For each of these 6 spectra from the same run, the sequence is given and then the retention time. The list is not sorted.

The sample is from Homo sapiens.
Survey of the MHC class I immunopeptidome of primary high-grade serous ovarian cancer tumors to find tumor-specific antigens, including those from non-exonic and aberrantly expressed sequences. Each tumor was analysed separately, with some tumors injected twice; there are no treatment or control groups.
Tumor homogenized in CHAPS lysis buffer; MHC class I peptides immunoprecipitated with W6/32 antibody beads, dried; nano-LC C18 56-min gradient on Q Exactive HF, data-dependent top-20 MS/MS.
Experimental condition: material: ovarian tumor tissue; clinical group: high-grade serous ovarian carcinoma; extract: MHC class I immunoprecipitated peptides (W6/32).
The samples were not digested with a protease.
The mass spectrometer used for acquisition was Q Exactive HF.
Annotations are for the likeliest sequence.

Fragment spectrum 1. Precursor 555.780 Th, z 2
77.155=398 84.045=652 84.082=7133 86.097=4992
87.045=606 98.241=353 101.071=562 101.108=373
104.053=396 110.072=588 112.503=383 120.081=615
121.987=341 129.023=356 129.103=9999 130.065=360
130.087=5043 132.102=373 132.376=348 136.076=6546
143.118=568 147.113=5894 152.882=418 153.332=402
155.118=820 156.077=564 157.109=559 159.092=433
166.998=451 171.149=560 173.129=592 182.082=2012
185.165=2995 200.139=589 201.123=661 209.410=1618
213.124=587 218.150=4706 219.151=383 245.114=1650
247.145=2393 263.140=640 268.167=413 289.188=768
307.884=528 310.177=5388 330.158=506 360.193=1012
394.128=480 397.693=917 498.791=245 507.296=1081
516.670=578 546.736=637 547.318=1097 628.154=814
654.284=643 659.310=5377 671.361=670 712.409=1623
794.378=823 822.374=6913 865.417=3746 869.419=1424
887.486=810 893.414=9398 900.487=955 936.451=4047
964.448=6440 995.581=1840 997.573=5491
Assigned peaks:
* 84.05 = Imm-Q-17
* 84.08 = Imm-K-17
* 101.07 = Imm-Q
* 101.11 = Imm-K
* 104.05 = Imm-M
* 129.10 = y1-18
* 130.09 = y1-17
* 136.08 = Imm-Y
* 147.11 = y1
* 159.09 = Imm-W
* 200.14 = y2-18
* 201.12 = y2-17
* 218.15 = y2
* 289.19 = y3
* 330.16 = b5^2
* 659.31 = b5
* 794.38 = a6
* 822.37 = b6
* 865.42 = a7
* 893.41 = b7
* 936.45 = a8
* 964.45 = b8
Likeliest peptide: RQMGWYAAK
Conf.: 0.98
RT: 42.3 min

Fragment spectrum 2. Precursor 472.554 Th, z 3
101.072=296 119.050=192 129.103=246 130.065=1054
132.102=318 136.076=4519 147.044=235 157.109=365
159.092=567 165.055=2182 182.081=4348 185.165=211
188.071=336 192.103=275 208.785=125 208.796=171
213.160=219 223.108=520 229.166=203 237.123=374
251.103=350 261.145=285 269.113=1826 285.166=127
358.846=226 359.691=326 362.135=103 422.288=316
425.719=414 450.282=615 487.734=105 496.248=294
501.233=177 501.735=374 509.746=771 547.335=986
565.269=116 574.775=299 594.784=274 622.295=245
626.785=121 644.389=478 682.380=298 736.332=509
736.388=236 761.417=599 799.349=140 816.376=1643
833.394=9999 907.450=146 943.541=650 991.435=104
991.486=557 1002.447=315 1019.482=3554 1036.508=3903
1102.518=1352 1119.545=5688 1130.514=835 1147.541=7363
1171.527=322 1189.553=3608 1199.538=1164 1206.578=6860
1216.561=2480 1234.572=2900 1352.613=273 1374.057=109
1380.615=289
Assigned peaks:
* 101.07 = Imm-Q
* 136.08 = Imm-Y
* 159.09 = Imm-W
* 182.08 = y1
* 251.10 = y2-18
* 269.11 = y2
* 285.17 = b2
* 359.69 = b5^2
* 501.74 = b7-17^2
* 565.27 = b8-18^2
* 816.38 = b6-17
* 991.49 = a7
* 1002.45 = b7-17
* 1019.48 = b7
* 1119.55 = a8
* 1130.51 = b8-17
* 1147.54 = b8
* 1206.58 = a9
* 1216.56 = b9-18
* 1234.57 = b9
Likeliest peptide: RQYNRDWQSY
Conf.: 0.99
RT: 43.4 min

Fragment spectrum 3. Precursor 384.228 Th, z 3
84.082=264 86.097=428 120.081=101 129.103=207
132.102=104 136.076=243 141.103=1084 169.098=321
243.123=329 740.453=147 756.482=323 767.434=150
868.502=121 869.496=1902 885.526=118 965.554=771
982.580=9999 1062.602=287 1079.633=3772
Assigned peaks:
* 86.10 = Imm-L/I
* 132.10 = y1
* 141.10 = a2
* 169.10 = b2
* 756.48 = y6
* 868.50 = y7-17
* 885.53 = y7
* 965.55 = y8-17
* 982.58 = y8
* 1062.60 = y9-17
* 1079.63 = y9
Likeliest peptide: APPERLRQAL
Conf.: 0.99
RT: 44.5 min

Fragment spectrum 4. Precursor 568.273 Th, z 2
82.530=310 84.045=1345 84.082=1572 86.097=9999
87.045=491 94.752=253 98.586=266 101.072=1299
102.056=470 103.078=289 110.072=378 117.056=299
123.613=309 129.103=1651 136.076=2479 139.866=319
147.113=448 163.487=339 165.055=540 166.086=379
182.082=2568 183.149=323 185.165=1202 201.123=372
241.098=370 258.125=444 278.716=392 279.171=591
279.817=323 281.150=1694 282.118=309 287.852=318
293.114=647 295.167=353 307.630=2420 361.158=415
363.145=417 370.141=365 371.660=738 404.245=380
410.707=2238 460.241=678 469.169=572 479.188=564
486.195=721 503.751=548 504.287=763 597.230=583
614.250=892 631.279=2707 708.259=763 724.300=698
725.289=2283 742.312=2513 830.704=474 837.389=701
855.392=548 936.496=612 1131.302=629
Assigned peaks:
* 84.05 = Imm-Q-17
* 86.10 = Imm-L/I
* 101.07 = a1
* 136.08 = Imm-Y
* 182.08 = y1
* 281.15 = y2
* 469.17 = b4-17
* 486.20 = b4
* 597.23 = b5-17
* 614.25 = b5
* 724.30 = b6-18
* 725.29 = b6-17
* 742.31 = b6
* 837.39 = b7-18
* 855.39 = b7
Likeliest peptide: QQNDQQLVY
Conf.: 0.99
RT: 48.9 min

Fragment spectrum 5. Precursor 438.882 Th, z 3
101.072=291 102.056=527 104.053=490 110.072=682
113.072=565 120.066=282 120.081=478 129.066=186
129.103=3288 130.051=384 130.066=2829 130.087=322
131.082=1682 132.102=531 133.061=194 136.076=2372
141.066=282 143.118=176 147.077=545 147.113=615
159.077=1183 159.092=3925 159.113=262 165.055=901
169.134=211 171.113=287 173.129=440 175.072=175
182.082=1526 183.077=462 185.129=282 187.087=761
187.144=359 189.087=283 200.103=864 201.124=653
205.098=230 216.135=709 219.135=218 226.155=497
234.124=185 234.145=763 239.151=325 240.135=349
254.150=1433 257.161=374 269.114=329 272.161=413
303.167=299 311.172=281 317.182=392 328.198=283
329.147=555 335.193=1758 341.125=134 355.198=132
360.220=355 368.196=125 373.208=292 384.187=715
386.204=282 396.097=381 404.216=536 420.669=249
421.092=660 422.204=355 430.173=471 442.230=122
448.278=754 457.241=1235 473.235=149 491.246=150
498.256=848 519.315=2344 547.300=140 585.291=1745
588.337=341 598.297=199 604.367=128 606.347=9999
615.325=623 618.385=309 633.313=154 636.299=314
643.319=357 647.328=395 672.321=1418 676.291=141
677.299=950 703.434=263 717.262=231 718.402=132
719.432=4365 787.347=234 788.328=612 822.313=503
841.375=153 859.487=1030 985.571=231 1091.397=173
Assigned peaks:
* 101.07 = Imm-Q
* 102.06 = Imm-E
* 136.08 = Imm-Y
* 159.09 = Imm-W
* 182.08 = y1
* 239.15 = b2-18
* 240.14 = b2-17
* 257.16 = b2
* 269.11 = y2
* 303.17 = int SSK
* 311.17 = b3-17
* 317.18 = int SKT
* 328.20 = b3
* 329.15 = int QAE
* 404.22 = int SSKT
* 457.24 = b4
* 498.26 = y4
* 585.29 = y5
* 615.33 = a5
* 643.32 = b5
* 672.32 = y6
* 841.38 = y7-17
Likeliest peptide: KQAEWSSKTSY
Conf.: 0.99
Another precursor seems to contribute: GTISAITSK/2 at m/z 439.25, with y1 147.11, b2 159.08, y2 234.15, b3 272.16, y3 335.19, y4 448.28, y5 519.32, y6 606.35, y7 719.43
RT: 35.3 min

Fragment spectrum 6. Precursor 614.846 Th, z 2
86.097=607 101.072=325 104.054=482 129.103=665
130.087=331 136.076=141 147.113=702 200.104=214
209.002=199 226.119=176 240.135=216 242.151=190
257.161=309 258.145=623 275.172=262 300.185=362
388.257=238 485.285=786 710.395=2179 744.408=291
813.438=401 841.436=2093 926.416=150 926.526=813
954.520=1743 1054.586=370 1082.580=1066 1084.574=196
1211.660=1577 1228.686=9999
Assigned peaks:
* 86.10 = Imm-L/I
* 101.07 = Imm-Q
* 104.05 = Imm-M
* 129.10 = y1-18
* 130.09 = y1-17
* 147.11 = y1
* 226.12 = int PQ
* 242.15 = int LQ
* 257.16 = y2-18
* 258.15 = y2-17
* 275.17 = y2
* 388.26 = y3
* 485.29 = b4
* 710.40 = b6
* 744.41 = y6
* 813.44 = a7
* 841.44 = b7
* 926.53 = a8
* 954.52 = b8
* 1054.59 = a9
* 1082.58 = b9
* 1228.69 = precursor
Likeliest peptide: RTLNPQMLQK
Conf.: 0.99
RT: 42.4 min